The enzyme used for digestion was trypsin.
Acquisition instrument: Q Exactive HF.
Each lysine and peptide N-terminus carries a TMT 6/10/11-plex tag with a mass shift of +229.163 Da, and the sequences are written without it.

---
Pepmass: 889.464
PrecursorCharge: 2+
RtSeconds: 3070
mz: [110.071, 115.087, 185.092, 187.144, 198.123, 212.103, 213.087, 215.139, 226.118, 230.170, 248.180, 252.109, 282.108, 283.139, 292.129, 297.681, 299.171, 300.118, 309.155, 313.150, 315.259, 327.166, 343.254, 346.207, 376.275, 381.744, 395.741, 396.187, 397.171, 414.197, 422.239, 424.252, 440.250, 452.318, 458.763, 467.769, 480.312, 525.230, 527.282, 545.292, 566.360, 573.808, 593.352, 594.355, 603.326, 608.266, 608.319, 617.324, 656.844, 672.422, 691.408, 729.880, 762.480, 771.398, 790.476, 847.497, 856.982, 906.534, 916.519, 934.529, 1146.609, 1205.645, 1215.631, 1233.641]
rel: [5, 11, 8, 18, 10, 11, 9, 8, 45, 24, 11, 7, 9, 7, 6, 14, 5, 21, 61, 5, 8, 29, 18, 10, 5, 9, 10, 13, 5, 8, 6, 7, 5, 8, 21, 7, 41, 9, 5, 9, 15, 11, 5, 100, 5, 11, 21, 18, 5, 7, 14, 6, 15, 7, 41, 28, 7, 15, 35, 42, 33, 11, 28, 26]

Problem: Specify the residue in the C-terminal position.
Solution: S = serine.

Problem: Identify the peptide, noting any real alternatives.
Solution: LHNPVGSPDSPQTIS
Match probability: 0.99

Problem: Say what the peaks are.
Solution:
594.355: b3
309.155: PQT-H2O internal
226.118: PQ internal
934.529: b7
480.312: b2
790.476: b5
916.519: b7-H2O
1146.609: b9
327.166: PQT internal
847.497: b6
1215.631: b10-H2O
1233.641: b10
230.170: tag ion
458.763: b7-H2O(2+)
300.118: SPD internal
608.319: b10-H2O(2+)
187.144: TI-CO internal
617.324: b10(2+)
343.254: b1
906.534: a7
566.360: a3
762.480: a5
691.408: b4
1205.645: a10
212.103: NP internal
573.808: b9(2+)
198.123: PQ-CO internal
282.108: SPD-H2O internal
525.230: PDSPQ internal
213.087: PD internal
545.292: y5
414.197: SPQT internal
185.092: SP internal
315.259: a1
452.318: a2
215.139: TI internal
252.109: HN internal
771.398: b13-H2O(2+)
467.769: b7(2+)
729.880: b12(2+)
110.071: imm(H)
656.844: b11-H2O(2+)
440.250: PQTI internal
313.150: SPQ internal
397.171: PDSP internal
527.282: y5-H2O

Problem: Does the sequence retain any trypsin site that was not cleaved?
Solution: Zero.

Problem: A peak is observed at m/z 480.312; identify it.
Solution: The identity of the m/z 480.312 peak is b2: the first 2 residues (LH), charge 1+.

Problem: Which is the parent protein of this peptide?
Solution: Steroid receptor RNA activator 1 (SRA1, F7CNG7), residues 222 to 236.

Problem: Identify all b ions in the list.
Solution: b1, b2, b3, b4, b5, b6, b7, b9, b10 and b12.